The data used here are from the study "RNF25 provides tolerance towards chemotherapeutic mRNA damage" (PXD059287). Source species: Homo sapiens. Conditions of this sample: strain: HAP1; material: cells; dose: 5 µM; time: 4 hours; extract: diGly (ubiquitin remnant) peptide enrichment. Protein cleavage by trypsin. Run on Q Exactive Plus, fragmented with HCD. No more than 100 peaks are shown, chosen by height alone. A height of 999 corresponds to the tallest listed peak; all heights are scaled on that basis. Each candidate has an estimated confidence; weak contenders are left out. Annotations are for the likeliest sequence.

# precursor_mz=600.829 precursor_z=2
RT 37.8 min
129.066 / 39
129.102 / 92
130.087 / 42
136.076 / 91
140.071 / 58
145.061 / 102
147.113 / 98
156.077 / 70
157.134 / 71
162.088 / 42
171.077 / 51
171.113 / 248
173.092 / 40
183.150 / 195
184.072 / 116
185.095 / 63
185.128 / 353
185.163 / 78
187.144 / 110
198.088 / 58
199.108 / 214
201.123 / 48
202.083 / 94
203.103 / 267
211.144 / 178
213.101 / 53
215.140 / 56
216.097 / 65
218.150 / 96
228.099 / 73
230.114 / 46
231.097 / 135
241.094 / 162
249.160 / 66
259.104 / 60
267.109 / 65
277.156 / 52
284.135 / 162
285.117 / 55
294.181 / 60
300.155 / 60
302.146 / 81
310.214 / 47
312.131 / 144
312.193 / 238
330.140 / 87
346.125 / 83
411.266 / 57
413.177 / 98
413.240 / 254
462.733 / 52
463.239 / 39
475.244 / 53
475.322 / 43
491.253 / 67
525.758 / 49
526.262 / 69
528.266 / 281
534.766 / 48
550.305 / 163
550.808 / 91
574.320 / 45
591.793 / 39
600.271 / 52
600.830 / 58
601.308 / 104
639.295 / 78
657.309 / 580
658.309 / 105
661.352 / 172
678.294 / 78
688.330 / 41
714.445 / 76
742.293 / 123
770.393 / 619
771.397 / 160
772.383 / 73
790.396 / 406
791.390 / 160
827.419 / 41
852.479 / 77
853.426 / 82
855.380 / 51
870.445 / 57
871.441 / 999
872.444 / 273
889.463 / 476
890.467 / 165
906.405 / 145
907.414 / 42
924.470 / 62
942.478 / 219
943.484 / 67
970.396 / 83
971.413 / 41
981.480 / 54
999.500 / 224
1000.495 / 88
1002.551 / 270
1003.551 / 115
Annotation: y1-H2O 129.102, y1-NH3 130.087, y1 147.113, a2 171.113, b2 199.108, y2-NH3 201.123, y2 218.150, b3-H2O 294.181, int. PLV 310.214, b3 312.193, b4 411.266, y10++ 550.305, y10++ M+1 550.808, y5 574.320, parent++ 600.830, y6 661.352, y7-H2O 772.383, y7 790.396, y8 889.463, y8 M+1 890.467, y9 1002.551, y9 M+1 1003.551
Candidate: TPLVESVQEAK - 99%
Modifications: none; Theoretical neutral mass: 1199.6398 Da; Matched intensity: 26%; Protein: DNA annealing helicase and endonuclease ZRANB3 (ZRANB3, Q5FWF4); Residues: 602-612; Taxon: Homo sapiens